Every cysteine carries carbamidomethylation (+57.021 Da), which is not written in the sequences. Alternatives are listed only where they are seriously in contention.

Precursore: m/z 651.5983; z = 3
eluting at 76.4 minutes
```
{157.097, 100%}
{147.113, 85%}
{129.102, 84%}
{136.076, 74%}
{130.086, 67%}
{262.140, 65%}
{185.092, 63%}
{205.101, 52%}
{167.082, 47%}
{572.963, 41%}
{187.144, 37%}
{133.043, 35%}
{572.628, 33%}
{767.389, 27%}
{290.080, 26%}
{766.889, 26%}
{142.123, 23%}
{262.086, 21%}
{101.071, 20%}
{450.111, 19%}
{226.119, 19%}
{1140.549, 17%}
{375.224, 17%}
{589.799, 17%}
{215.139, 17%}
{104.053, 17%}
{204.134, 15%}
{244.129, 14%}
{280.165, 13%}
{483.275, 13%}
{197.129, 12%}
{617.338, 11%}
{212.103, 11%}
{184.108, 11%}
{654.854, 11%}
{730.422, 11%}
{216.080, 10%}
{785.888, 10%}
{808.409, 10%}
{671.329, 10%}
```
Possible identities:
1. TMCECMSCYLREQGK [90%]
PTMs: only the fixed ones; Calculated monoisotopic mass: 1951.7719 Da; Mass error: +0.6 ppm; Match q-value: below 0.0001; Residues the ladder does not order: T1-M6, S7-Y9, R11-Q13
Peaks accounted for:
147.113: y1
204.134: y2
617.338: y5
730.422: y6
1140.549: y9
129.102: y1-H2O
130.086: y1-NH3
205.101: a2
450.111: internal-CEC
101.071: imm. Q
104.053: imm. M
133.043: imm. C(cam)
136.076: imm. Y

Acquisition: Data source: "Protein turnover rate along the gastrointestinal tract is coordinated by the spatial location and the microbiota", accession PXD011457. The specimen is from Mus musculus. Epithelial cells were lysed in boiling SDS buffer, digested with LysC by FASP and fractionated by SAX into pH fractions. Mucus samples were prepared by FASP with guanidinium chloride. Analysis was by nanoLC-MS/MS on a Q Exactive. Recorded for this sample: fraction: SAX fraction pH 11. Dissociation method: HCD.